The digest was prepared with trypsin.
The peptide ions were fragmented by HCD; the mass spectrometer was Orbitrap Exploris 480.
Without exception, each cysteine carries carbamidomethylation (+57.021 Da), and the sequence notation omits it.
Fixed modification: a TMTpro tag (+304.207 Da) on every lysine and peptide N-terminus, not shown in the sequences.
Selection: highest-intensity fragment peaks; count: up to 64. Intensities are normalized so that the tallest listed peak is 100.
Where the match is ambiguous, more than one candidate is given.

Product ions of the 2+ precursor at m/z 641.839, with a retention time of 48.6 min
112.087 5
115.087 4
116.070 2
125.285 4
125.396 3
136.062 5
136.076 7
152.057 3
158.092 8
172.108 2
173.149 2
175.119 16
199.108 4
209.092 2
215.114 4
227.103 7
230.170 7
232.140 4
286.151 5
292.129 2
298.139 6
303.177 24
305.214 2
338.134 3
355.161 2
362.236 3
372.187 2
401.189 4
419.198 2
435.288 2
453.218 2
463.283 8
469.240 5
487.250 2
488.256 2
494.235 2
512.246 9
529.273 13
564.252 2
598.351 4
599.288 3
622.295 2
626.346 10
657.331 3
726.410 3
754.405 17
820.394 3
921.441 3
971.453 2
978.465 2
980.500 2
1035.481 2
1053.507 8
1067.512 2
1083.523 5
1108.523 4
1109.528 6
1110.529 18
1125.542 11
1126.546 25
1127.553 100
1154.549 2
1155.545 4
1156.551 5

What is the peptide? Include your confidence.
GTYQPEAGR - secure, 99%

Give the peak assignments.
175.119 is y1 +R | 232.140 is y2 +G | 303.177 is y3 +A | 529.273 is y5 +PE | 657.331 is y6 +Q | 820.394 is y7 +Y | 921.441 is y8 +T | 362.236 is b1 +G | 463.283 is b2 +T | 626.346 is b3 +Y | 754.405 is b4 +Q | 980.500 is b6 +PE | 158.092 is y1-NH3 | 215.114 is y2-NH3 | 286.151 is y3-NH3 | 512.246 is y5-NH3 | 435.288 is a2 | 598.351 is a3 | 726.410 is a4 | 298.139 is int(PEA) | 355.161 is int(QPE) | 112.087 is R-NH3 immonium | 136.076 is Y immonium | 305.214 is whole tag

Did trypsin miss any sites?
No, none.

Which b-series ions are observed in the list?
b1, b2, b3, b4 and b6.

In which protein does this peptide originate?
Signal peptide, CUB and EGF-like domain-containing protein 3 (SCUBE3, Q8IX30), residues 712 to 720.

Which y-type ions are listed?
y1, y2, y3, y5, y6, y7 and y8.